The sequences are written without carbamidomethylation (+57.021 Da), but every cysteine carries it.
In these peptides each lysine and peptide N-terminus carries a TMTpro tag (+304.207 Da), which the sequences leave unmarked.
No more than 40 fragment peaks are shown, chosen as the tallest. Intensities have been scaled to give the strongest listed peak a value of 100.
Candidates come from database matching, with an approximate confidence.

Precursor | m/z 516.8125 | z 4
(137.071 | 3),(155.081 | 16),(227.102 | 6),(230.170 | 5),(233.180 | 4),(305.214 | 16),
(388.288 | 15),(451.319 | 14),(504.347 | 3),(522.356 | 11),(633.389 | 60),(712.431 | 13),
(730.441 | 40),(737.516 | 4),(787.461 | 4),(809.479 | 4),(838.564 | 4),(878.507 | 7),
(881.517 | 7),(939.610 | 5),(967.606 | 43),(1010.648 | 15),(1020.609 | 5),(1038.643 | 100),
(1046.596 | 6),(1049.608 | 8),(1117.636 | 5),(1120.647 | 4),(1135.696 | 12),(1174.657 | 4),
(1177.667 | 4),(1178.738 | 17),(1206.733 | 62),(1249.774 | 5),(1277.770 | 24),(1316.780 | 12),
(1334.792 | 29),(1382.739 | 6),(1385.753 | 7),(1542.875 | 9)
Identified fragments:
* 451.319 = y1
* 522.356 = y2
* 633.389 = y3
* 730.441 = y4
* 787.461 = y5
* 737.516 = b1
* 838.564 = b2
* 967.606 = b3
* 1038.643 = b4
* 1135.696 = b5
* 1206.733 = b6
* 1277.770 = b7
* 1334.792 = b8
* 1542.875 = b10
* 504.347 = y2-H2O
* 712.431 = y4-H2O
* 1316.780 = b8-H2O
* 939.610 = a3
* 1010.648 = a4
* 1178.738 = a6
* 1249.774 = a7
* 155.081 = internal GP
* 305.214 = intact tag
Top hit: KTEAPAAGPE[-18.0106]AK
Chance of being right: 0.90
Alternatives: -
Mods: dehydration on E10 | Molecular formula: C74[13C]21H157N17[15N]6O26 | Monoisotopic mass: 2063.2197 Da | Precursor mass error: +0.6 ppm | Protein match: Brain acid soluble protein 1 (Basp1, Q05175) | Taxon: Rattus norvegicus | Observed mass: 2063.221 Da | Order not fixed by the main ion series: none

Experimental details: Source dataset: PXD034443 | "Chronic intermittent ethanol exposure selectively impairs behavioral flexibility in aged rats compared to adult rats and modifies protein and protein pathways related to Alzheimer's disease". The sample was taken from Rattus norvegicus. The sample: material: hippocampus; time: aged (70 weeks old at start); tmt mix: ethanol gavage and water gavage rats; fraction: 17. Protease for the digest: trypsin. Acquisition instrument: Q Exactive HF.